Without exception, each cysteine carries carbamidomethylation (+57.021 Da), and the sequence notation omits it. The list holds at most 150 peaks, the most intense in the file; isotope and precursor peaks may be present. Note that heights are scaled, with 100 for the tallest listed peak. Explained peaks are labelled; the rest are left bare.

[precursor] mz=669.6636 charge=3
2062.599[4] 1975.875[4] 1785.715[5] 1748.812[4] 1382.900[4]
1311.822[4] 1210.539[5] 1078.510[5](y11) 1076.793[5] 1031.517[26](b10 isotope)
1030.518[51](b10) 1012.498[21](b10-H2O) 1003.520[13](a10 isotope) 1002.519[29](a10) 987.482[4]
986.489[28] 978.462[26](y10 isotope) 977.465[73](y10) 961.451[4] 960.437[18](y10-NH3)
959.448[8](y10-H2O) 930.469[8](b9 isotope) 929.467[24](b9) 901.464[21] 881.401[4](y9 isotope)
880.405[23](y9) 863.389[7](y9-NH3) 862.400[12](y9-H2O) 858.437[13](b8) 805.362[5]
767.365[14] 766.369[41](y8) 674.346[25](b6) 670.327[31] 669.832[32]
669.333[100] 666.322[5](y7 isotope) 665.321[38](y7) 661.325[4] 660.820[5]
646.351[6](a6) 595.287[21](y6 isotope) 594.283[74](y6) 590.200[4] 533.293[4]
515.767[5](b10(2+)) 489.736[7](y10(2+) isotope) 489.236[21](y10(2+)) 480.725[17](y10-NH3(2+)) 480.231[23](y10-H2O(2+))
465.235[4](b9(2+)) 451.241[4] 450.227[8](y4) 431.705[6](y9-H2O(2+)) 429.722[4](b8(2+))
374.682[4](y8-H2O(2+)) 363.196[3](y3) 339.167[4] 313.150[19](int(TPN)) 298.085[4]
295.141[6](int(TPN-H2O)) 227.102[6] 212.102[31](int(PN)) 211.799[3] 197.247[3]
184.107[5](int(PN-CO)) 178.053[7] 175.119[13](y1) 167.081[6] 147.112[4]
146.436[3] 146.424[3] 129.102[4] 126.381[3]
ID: STSRELPSATPNTAGSSSTR, high, 99%
Chemical formula: C79H135N27O34 | Calculated monoisotopic mass: 2005.9665 Da | Matched intensity: 68% | Bonds covered: 11 of 19 | Protein: Protein MENT (MENT, Q9BUN1) | Taxon: Homo sapiens | Residues whose order the peaks leave open: S1-L6, P7-S8, G15-S16, S18-T19

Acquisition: Source species: Homo sapiens. Sample conditions: material: ejaculated spermatozoa. For these spectra the fragmentation method was HCD.